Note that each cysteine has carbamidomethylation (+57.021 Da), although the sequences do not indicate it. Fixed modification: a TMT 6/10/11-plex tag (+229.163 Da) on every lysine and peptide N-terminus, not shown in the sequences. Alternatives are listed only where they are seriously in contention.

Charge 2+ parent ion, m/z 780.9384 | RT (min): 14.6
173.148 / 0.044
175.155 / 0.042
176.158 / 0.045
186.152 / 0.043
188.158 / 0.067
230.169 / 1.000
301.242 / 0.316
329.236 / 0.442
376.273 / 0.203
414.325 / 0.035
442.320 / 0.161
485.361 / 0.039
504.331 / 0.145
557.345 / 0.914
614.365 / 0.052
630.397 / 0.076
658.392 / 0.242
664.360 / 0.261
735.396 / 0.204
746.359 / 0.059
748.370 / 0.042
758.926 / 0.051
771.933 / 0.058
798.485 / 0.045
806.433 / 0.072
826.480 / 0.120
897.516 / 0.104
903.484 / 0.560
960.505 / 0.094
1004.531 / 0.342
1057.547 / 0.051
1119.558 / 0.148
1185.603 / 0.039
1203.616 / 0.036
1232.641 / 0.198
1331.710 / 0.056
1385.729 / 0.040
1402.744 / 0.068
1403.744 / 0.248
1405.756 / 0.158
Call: VLDTPAACQK - 0.99
Precursor mass error: -8.0 ppm
Order not shown by the fragments: none
Ion assignments:
230.169,intact tag
557.345,b(3)
903.484,y(6)
329.236,b(1)
1004.531,y(7)
301.242,a(1)
664.360,y(3)
658.392,b(4)
735.396,y(4)
376.273,y(1)
1232.641,y(9)
442.320,b(2)
1119.558,y(8)
504.331,y(2)
826.480,b(6)
897.516,b(7)
630.397,a(4)
806.433,y(5)
771.933,p-18(2+)
1057.547,b(8)
798.485,a(6)
1185.603,b(9)
414.325,a(2)

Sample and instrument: The sample was digested using trypsin. The peptide ions were fragmented by HCD.